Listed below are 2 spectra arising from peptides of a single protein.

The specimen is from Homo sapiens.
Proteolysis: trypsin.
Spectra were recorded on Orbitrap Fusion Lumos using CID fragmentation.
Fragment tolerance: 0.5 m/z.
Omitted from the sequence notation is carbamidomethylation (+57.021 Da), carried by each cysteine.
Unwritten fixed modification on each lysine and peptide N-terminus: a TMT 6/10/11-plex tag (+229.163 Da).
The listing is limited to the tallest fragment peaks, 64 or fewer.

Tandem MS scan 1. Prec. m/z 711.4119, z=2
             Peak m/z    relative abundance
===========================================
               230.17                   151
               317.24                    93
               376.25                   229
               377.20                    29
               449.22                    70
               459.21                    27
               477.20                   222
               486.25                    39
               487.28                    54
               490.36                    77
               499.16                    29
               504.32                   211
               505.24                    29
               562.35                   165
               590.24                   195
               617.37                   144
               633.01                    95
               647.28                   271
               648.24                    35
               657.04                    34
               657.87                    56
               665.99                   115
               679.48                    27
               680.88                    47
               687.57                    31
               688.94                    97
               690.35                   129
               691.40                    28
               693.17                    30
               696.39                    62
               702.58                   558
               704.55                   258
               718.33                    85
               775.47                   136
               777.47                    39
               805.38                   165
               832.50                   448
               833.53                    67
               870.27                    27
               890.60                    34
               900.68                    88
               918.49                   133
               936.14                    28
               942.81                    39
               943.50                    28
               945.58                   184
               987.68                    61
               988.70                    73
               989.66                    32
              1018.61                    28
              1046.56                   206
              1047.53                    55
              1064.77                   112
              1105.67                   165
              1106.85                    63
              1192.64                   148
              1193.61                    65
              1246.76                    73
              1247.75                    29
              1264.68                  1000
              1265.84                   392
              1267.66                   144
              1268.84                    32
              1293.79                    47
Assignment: SCLGASLQK - 99%
Ion assignments: 702.58 parent-H2O++ | 832.50 y6 | 647.28 b4 | 704.55 y4 | 376.25 y1 | 477.20 b2 | 504.32 y2 | 1046.56 b8 | 590.24 b3 | 945.58 y7 | 562.35 a3 | 805.38 b6 | 1105.67 y8 | 617.37 y3 | 775.47 y5 | 918.49 b7 | 690.35 a5 | 317.24 b1 | 718.33 b5 | 449.22 a2 | 833.53 y6 M+1 | 1106.85 y8 M+1 | 1047.53 b8 M+1 | 487.28 y2-NH3 | 486.25 y2-H2O | 777.47 a6 | 648.24 b4 M+1 | 377.20 y1 M+1 | 505.24 y2 M+1 | 1018.61 a8 | 459.21 b2-H2O

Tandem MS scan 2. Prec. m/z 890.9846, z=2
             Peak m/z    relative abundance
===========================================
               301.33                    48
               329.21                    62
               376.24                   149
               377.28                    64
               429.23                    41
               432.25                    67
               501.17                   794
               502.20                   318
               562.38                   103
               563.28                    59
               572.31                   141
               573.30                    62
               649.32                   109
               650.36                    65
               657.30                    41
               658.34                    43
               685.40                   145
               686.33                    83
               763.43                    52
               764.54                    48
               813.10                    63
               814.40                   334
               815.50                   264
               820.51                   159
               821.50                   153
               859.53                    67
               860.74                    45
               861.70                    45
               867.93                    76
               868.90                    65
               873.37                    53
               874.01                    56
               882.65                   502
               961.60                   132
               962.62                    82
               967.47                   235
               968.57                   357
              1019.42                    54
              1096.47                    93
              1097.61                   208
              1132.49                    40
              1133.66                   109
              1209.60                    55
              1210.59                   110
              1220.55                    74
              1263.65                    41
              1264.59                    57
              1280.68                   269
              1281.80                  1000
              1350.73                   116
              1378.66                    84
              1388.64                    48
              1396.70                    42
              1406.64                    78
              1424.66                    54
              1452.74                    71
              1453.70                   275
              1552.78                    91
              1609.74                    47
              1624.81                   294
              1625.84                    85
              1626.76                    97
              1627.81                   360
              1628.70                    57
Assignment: VGDALEFGNSWK - 99%
Ion assignments: 501.17 b3 | 814.40 b6 | 502.20 b3 M+1 | 1280.68 y9 | 967.47 y6 | 820.51 y5 | 376.24 y1 | 685.40 b5 | 572.31 b4 | 961.60 b7 | 649.32 y3 | 562.38 y2 | 1096.47 y7 | 1378.66 y10-NH3 | 686.33 b5 M+1 | 962.62 b7 M+1 | 1452.74 y11 | 573.30 b4 M+1 | 329.21 b1 | 1209.60 y8 | 763.43 y4 | 1388.64 b11-NH3 | 301.33 a1 | 1263.65 y9-NH3 | 657.30 a5 | 1132.49 b9

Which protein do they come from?
Mucin-5B (MUC5B, Q9HC84).